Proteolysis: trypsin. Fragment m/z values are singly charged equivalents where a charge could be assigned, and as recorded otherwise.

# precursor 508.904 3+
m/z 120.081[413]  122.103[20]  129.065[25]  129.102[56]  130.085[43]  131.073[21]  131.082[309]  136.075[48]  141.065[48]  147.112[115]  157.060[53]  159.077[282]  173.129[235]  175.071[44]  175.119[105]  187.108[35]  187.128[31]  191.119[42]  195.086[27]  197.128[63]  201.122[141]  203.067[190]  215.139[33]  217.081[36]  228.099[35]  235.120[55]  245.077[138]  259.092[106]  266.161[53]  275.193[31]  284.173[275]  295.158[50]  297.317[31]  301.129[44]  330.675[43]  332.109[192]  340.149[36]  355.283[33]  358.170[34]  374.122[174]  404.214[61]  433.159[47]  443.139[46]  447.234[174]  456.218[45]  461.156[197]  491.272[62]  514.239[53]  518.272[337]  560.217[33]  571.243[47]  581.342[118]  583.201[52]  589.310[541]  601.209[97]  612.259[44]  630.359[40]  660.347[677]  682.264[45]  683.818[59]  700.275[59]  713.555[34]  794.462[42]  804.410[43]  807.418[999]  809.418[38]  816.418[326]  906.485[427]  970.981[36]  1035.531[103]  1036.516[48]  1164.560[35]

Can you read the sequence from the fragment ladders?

Precursor m/z = 508.904, charge = 3+, neutral mass = 1523.690 Da.

Series: y; read from: C-terminus; start: water plus a proton (19.018):
y1 147.112: +128.094 = K
y2 284.173: +137.061 = H
y3 447.234: +163.061 = Y
y4 518.272: +71.038 = A
y5 589.310: +71.038 = A
y6 660.347: +71.037 = A
y7 807.418: +147.071 = F
y8 906.485: +99.067 = V
y9 1035.531: +129.046 = E
y10 1164.560: +129.029 = E
The whole peptide (MH+) lies 360.14 above the last y ion, matching a gap, left open

From these steps alone: <360.14>EEVFAAAYHK.

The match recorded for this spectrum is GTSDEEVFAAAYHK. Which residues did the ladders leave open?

Gap 360.14 -> GTSD (360.128)
Total: 1523.689 Da calculated, 1523.690 Da from the precursor.

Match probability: 99%
Fragment matches: 120.08 [F immonium] | 129.10 [y_1-H2O] | 130.09 [y_1-NH3] | 131.08 [a_2] | 136.08 [Y immonium] | 141.07 [b_2-H2O] | 147.11 [y_1] | 159.08 [b_2] | 175.07 [internal SD-CO] | 203.07 [internal SD] | 217.08 [internal DE-CO] | 228.10 [b_3-H2O] | 245.08 [internal DE] | 259.09 [internal EE] | 266.16 [y_2-H2O] | 284.17 [y_2] | 295.16 [y_5 2+] | 301.13 [internal YH] | 330.68 [y_6 2+] | 332.11 [internal SDE] | 374.12 [internal DEE] | 404.21 [y_7 2+] | 433.16 [internal TSDE] | 447.23 [y_3] | 456.22 [y_12 3+] | 518.27 [y_4] | 589.31 [y_5] | 601.21 [b_6-H2O] | 660.35 [y_6] | 683.82 [y_12 2+] | 700.28 [b_7-H2O] | 807.42 [y_7] | 906.49 [y_8] | 1035.53 [y_9] | 1164.56 [y_10]